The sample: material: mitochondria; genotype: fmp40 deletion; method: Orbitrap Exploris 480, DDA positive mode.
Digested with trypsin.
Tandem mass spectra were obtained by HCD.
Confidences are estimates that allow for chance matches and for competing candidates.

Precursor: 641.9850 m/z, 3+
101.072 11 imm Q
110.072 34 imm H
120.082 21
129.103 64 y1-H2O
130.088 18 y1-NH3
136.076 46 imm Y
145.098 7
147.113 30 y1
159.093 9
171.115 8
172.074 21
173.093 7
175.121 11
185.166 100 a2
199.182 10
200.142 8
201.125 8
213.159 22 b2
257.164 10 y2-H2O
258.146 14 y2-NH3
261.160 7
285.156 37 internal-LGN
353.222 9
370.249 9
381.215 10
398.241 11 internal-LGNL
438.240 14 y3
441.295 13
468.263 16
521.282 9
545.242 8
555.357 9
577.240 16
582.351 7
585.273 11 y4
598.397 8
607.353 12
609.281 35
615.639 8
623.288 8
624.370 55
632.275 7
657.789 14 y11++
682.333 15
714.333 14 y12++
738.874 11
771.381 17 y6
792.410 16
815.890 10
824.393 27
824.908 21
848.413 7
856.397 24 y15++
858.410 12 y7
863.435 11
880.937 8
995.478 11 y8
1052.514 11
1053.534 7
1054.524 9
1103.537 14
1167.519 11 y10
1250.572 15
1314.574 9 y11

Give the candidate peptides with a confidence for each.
{"VLGNLLM[+15.9949]DGHSSVM[+15.9949]YQK": "99%"}

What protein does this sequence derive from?
Presequence protease, mitochondrial (CYM1, P32898), residues 323 to 339.